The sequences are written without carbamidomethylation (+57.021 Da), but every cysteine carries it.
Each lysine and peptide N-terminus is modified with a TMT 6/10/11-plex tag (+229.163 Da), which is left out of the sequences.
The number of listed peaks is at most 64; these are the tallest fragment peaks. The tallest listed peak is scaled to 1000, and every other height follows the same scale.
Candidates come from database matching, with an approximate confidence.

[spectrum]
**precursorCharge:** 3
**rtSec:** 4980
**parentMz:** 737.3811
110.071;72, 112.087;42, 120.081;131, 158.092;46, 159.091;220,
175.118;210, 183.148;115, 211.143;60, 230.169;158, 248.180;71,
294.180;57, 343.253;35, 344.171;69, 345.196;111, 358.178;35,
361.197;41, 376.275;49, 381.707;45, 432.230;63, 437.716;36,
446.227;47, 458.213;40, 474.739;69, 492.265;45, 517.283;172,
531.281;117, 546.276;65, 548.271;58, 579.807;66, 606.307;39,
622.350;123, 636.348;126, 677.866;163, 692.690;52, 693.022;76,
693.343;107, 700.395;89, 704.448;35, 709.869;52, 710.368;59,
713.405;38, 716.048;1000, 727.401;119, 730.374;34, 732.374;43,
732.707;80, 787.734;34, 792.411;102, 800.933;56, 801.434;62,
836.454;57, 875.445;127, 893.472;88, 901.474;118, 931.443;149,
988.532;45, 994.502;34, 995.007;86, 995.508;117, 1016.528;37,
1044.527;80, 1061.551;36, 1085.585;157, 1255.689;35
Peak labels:
112.087 → immonium R-NH3
120.081 → immonium F
158.092 → y1-NH3+
159.091 → immonium W
175.118 → y1+
230.169 → intact tag
344.171 → y2-NH3+
345.196 → b1+
358.178 → PLM[Oxidation] internal
361.197 → y2+
381.707 → b4++
437.716 → b5-NH3++
446.227 → b5++
458.213 → y3-NH3+
474.739 → b6++
492.265 → b2+
531.281 → b7++
546.276 → y4+
579.807 → b8++
606.307 → b3+
636.348 → b9++
693.343 → y5+
709.869 → b10++
710.368 → b10++ iso1
716.048 → p-CH4SO+++
792.411 → y6+
875.445 → y7-CH4SO+
931.443 → b6-NH3+
988.532 → y8-CH4SO+
1044.527 → b7-NH3+
1061.551 → b7+
1085.585 → y9-CH4SO+
1255.689 → y11-CH4SO+
Likeliest peptide: DFNREGLPLM[Oxidation]VFANWR [confident, 99%]
Calculated mass: 2209.1305 Da; Precursor mass error: -4.1 ppm; Explained intensity: 62%; Bonds covered: 14 of 15; Taxon: Mus musculus; Neutral mass: 2209.121 Da; Residues the ladder does not order: A13-N14

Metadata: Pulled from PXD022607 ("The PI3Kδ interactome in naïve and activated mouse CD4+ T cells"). This sample is of Mus musculus origin. Recorded for this sample: material: CD4+ T cell blasts; extract: streptavidin affinity purification; mixed: p110δ-AviTag vs control pull-down, unstimulated vs TCR-stimulated. Protease: trypsin. Note that the data were acquired on Q Exactive Plus with HCD fragmentation.